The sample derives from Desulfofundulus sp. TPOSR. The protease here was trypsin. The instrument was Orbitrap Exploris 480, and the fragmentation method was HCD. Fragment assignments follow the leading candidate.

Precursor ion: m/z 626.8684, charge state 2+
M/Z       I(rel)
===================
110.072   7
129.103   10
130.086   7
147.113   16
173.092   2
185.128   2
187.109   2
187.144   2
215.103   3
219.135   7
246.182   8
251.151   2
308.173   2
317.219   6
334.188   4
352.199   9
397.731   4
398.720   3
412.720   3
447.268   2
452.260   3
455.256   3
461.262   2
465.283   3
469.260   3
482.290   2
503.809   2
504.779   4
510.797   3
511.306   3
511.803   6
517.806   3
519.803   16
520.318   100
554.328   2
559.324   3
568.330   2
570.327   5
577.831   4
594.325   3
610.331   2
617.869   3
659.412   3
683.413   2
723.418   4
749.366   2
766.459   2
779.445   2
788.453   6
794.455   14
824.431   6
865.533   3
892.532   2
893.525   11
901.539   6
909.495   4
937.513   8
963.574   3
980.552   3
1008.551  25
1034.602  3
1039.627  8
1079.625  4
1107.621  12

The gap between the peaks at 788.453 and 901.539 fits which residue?
The interval measures 113.086 and matches leucine or isoleucine (L/I), residue mass 113.084.

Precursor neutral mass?
From (m/z − 1.00728) × 2 we get 1251.722 Da.

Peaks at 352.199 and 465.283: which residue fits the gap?
Peak-to-peak difference 113.084; matches leucine or isoleucine (L/I), residue mass 113.084.

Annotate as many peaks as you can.
ion	m/z
y2	219.135
y7	659.412
y8	788.453
y9	901.539
y10++	519.803
y11++	570.327
b3	352.199
b4	465.283
b5	594.325
b7	779.445
b8	892.532
b9	963.574
b9++	482.290
b10	1034.602
b10++	517.806
b11++	568.330
y10-H2O++	510.797
b3-H2O	334.188
b11-H2O++	559.324
a2	187.144
p-H2O++	617.869
imm. H	110.072

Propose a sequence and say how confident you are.
LTHLEGKLAATV
Est. probability: 0.99
Likely also present: VDPERNLLAVK/2 at m/z 627.37, with y1 147.113, b2 215.103, y2 246.182, y3 317.219, b7 824.431, b8 937.513, b9 1008.551, y9 1039.627, b10 1107.621